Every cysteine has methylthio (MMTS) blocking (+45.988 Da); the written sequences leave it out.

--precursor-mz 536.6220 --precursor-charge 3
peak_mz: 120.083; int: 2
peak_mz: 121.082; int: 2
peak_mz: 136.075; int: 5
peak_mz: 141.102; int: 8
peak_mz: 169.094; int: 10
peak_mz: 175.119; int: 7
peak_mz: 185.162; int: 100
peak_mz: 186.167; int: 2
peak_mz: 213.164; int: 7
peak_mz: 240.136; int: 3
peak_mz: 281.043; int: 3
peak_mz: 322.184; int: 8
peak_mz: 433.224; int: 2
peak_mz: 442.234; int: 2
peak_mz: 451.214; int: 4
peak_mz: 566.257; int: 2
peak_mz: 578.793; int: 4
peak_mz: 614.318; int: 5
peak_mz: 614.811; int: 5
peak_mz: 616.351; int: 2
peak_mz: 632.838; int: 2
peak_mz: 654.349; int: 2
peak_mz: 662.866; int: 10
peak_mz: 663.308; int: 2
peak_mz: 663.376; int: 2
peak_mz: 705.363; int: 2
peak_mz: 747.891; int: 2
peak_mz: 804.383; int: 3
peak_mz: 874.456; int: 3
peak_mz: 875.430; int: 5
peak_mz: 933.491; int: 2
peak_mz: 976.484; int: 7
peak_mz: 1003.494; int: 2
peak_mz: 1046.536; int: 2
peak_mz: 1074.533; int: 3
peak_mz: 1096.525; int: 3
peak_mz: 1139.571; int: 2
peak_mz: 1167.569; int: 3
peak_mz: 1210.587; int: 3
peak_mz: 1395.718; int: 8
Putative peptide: LVAPAYTAVRDEFR (almost certain)
Modified residues: none
Molecular formula: C73H114N20O21
Monoisotopic mass: 1606.8467 Da
Mass error: -1.6 ppm
Share of listed intensity explained: 76%
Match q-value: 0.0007
Species: Corchorus olitorius
Observed mass: 1606.844 Da
Ion assignments:
175.12	y_1
322.18	y_2
451.21	y_3
566.26	y_4
578.79	y_9^2
614.32	y_10^2
442.23	y_11^3
1395.72	y_12
747.89	y_13^2
213.16	b_2
433.22	y_3-H2O
804.38	y_6-NH3
874.46	y_7-H2O
875.43	y_7-NH3
976.48	y_8-NH3
1139.57	y_9-NH3
1210.59	y_10-NH3
185.16	a_2
240.14	int(APA)
120.08	F immonium
136.08	Y immonium
186.17	a_2 M+1
614.81	y_10^2 M+1

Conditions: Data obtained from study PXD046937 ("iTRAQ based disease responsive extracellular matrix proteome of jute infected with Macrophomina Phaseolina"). Taxonomy: Corchorus olitorius. Sample conditions: run type: fraction series; material: seedling extracellular matrix; extract: CaCl2-extracted cell wall proteins; itraq mix: uninfected control (114), Macrophomina phaseolina infected 24 h (115), 48 h (116), 96 h (117); fraction: SCX fraction 8. Proteins were proteolysed with trypsin. Source instrument: TripleTOF 6600.